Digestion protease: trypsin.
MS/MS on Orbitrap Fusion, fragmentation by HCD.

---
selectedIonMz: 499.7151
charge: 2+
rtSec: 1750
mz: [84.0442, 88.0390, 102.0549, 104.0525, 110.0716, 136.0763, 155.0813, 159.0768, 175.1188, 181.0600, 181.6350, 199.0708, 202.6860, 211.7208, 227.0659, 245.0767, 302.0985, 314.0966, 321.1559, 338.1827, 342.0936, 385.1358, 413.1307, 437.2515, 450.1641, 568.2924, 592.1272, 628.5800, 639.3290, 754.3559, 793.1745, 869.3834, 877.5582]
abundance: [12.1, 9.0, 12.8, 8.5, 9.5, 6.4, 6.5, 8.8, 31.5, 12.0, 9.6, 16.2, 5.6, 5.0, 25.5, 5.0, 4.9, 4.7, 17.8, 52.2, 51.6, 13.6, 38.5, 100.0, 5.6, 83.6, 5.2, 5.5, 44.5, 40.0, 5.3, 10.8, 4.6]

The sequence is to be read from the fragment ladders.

Precursor m/z 499.7151 at 2+ works out to 997.416 Da neutral mass.

y ladder (C-terminus first), start = water + proton (19.018):
y1 175.1188: +156.1010 = R
y2 338.1827: +163.0639 = Y
y3 437.2515: +99.0688 = V
y4 568.2924: +131.0409 = M
y5 639.3290: +71.0366 = A
y6 754.3559: +115.0269 = D
y7 869.3834: +115.0275 = D
Difference between MH+ and the last y ion: 129.04 = E

This spectrum was matched to EDDAMVYR, which has a computed mass of 997.417 Da.

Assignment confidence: almost certain, 99%
Assignments: immonium E-H2O 84.0442, immonium D 88.0390, a1 102.0549, immonium M 104.0525, immonium Y 136.0763, y1 175.1188, b2-H2O 227.0659, b2 245.0767, internal DDA 302.0985, y2-NH3 321.1559, y2 338.1827, b3-H2O 342.0936, b4-H2O 413.1307, y3 437.2515, y4 568.2924, y5 639.3290, y6 754.3559, y7 869.3834